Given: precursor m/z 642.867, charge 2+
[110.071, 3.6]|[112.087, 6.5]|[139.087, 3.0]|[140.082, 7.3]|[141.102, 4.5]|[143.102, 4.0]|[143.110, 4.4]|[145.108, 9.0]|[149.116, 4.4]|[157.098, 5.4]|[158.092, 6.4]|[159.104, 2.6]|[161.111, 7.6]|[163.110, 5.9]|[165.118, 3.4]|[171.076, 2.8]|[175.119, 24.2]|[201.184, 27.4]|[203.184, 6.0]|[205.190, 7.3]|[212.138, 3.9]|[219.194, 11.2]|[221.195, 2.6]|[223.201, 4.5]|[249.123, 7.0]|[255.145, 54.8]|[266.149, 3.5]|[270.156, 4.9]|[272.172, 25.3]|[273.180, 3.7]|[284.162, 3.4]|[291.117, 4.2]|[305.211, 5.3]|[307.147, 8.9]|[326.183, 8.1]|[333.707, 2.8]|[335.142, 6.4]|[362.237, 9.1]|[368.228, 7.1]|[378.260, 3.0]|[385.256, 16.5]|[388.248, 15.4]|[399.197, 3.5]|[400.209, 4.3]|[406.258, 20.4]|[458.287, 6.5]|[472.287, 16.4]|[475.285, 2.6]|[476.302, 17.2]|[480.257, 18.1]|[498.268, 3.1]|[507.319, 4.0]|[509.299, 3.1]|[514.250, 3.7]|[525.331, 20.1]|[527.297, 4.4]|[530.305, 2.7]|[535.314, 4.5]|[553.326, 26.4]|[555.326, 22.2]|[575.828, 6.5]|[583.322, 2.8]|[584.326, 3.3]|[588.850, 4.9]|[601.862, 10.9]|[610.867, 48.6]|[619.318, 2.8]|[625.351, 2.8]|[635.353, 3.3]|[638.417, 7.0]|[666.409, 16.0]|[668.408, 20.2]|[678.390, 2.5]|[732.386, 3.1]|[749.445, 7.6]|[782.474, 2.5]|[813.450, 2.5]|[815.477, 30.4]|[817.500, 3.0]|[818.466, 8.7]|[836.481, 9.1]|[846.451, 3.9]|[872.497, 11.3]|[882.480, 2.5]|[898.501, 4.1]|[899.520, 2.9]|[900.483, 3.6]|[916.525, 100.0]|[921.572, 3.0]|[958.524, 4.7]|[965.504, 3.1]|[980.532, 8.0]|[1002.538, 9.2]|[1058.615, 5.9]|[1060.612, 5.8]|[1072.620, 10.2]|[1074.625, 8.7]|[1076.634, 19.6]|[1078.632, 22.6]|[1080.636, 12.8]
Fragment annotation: 175.119: y1 | 272.172: y2 | 385.256: y3 | 472.287: y4 | 619.318: y5 | 406.258: b1 | 553.326: b2 | 666.409: b3 | 813.450: b4 | 900.483: b5 | 158.092: y1-NH3 | 255.145: y2-NH3 | 368.228: y3-NH3 | 555.326: y5-CH4SO | 668.408: y6-CH4SO | 815.477: y7-CH4SO | 535.314: b2-H2O | 749.445: b4-CH4SO | 836.481: b5-CH4SO | 882.480: b5-H2O | 378.260: a1 | 525.331: a2 | 638.417: a3 | 610.867: precursor-CH4SO 2+ | 112.087: immonium R-NH3 | 305.211: tag ion
Call: (+304.21)-TFLM(+15.99)SLPR (very strong, 99%)
Calculated mass: 1283.7214 Da
Intensity explained: 42%
Backbone bonds with an ion: 7 of 7
Protein: Strictosidine synthase conserved region domain-containing protein (PHATRDRAFT_44479, B7FU94)
Taxon: Phaeodactylum tricornutum
Neutral mass: 1283.719 Da
Residues the ladder does not order: none

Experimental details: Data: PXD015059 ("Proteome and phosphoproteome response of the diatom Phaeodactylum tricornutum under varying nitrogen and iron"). Material from Phaeodactylum tricornutum was analysed. Conditions of this sample: material: cells. The digest was prepared with trypsin. Instrument used: LTQ Orbitrap Velos.